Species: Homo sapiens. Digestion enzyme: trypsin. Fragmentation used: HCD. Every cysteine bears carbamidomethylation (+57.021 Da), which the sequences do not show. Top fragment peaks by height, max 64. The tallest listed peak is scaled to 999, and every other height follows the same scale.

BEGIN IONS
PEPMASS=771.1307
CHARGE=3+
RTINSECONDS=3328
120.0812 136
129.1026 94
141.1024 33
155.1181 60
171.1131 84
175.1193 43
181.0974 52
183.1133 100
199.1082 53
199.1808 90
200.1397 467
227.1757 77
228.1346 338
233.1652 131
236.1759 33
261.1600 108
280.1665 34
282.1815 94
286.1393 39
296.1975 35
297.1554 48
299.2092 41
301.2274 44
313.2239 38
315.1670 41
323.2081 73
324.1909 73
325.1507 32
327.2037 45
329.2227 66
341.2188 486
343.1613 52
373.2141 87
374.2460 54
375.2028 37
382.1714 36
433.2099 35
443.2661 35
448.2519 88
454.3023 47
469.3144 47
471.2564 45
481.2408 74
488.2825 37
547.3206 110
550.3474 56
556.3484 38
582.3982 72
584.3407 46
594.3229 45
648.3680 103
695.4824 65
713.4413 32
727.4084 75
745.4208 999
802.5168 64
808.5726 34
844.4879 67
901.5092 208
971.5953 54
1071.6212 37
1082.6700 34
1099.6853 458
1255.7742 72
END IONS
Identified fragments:
* 120.0812 = F immonium
* 129.1026 = y1-H2O
* 200.1397 = a2
* 228.1346 = b2
* 286.1393 = LGD internal
* 313.2239 = a3
* 323.2081 = b3-H2O
* 324.1909 = b3-NH3
* 327.2037 = GLGV internal
* 341.2188 = b3
* 343.1613 = LGDG internal
* 374.2460 = ILF internal
* 433.2099 = FLGD internal
* 454.3023 = b4
* 550.3474 = y10++
* 584.3407 = b5-NH3
* 713.4413 = y14++
* 802.5168 = y7
* 1099.6853 = y10
* 1255.7742 = y12
Best candidate: NLILFLGDGLGVPTVTATRILK
Assignment confidence: 0.90
Modifications: none | Formula: C107H183N27O29 | Theoretical neutral mass: 2310.3675 Da | Precursor mass error: +1.2 ppm | Intensity explained: 42% | Backbone bonds with an ion: 7 of 21 | Protein match: Intestinal-type alkaline phosphatase (ALPI, P09923) | Protein positions: 54-75 | Protein's organism: Homo sapiens | Observed mass: 2310.370 Da